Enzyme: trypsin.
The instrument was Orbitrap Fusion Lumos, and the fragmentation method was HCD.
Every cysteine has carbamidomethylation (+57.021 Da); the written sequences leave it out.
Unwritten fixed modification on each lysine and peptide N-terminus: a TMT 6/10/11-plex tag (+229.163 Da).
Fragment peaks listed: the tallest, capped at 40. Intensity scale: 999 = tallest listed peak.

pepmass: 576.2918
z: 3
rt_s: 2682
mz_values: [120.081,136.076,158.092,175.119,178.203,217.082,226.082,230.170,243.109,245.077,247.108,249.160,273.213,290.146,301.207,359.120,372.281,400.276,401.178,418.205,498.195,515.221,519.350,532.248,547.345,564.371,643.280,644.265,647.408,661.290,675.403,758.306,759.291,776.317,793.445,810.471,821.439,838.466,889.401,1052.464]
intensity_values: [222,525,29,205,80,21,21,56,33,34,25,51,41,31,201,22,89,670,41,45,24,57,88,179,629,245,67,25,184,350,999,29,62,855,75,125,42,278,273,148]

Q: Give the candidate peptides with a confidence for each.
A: {"AVFQYIDENQDR": "99%"}

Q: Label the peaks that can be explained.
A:
imm. F 120.081
imm. Y 136.076
y1-NH3 158.092
y1 175.119
internal DE-CO 217.082
tag ion 230.170
internal NQ 243.109
internal DE 245.077
a1 273.213
y2 290.146
b1 301.207
internal DEN 359.120
a2 372.281
b2 400.276
y3-NH3 401.178
y3 418.205
y4-NH3 515.221
a3 519.350
y4 532.248
b3 547.345
y5-H2O 643.280
y5-NH3 644.265
a4 647.408
y5 661.290
b4 675.403
y6-H2O 758.306
y6-NH3 759.291
y6 776.317
a5 810.471
b5-NH3 821.439
b5 838.466
y7 889.401
y8 1052.464

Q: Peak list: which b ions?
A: b1, b2, b3, b4 and b5.

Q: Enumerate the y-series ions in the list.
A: y1, y2, y3, y4, y5, y6, y7 and y8.